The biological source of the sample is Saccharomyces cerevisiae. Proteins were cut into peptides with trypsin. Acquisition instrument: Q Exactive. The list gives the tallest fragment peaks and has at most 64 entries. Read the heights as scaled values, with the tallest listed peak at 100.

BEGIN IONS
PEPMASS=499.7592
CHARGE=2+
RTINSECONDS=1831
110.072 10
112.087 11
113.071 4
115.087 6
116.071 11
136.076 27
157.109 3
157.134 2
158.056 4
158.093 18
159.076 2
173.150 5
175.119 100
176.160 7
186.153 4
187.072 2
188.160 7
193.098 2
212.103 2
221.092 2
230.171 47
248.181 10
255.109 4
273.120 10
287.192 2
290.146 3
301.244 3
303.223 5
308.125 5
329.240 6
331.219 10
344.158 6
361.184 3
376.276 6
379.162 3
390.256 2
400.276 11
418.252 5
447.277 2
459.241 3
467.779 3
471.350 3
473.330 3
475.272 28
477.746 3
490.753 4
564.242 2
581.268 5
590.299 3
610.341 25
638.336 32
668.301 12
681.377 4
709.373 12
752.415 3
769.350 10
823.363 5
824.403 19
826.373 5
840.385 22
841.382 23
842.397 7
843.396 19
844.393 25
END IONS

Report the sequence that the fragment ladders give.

The neutral mass is 997.504 Da for the 2+ precursor at m/z 499.7592.

For the y series, read from the C-terminus and start from water plus a proton (19.018):
y1 175.119: +156.101 = R
y2 290.146: +115.027 = D
y3 361.184: +71.038 = A
y5 581.268: +220.084 = tentatively G + Y, order unknown
y6 668.301: +87.033 = S
End of the y ladder to MH+: 330.21 = T with the terminal +229.16

From the N-terminus, the b series, with one proton (1.007) as its origin:
b1 331.219: +330.212 = T with the terminal +229.16
b2 418.252: +87.033 = S
b3 475.272: +57.020 = G
b4 638.336: +163.064 = Y
b5 709.373: +71.037 = A
b6 824.403: +115.030 = D
Delta (MH+ - H2O - last b): 156.10 = R

The match is [TMT6plex]-TSGYADR (calculated mass 997.503 Da).

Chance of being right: 0.99
Ions assigned:
mz,ion
175.119,y(1) +R
290.146,y(2) +D
361.184,y(3) +A
581.268,y(5) +GY
668.301,y(6) +S
331.219,b(1) +[TMT6plex]-T
418.252,b(2) +S
475.272,b(3) +G
638.336,b(4) +Y
709.373,b(5) +A
824.403,b(6) +D
157.109,y(1)-H2O
158.093,y(1)-NH3
273.120,y(2)-NH3
344.158,y(3)-NH3
564.242,y(5)-NH3
303.223,a(1)
390.256,a(2)
447.277,a(3)
610.341,a(4)
681.377,a(5)
490.753,parent-H2O++
159.076,internal-AD-CO
187.072,internal-AD
193.098,internal-GY-CO
221.092,internal-GY
308.125,internal-SGY
379.162,internal-SGYA
112.087,immonium R-NH3
136.076,immonium Y
230.171,tag ion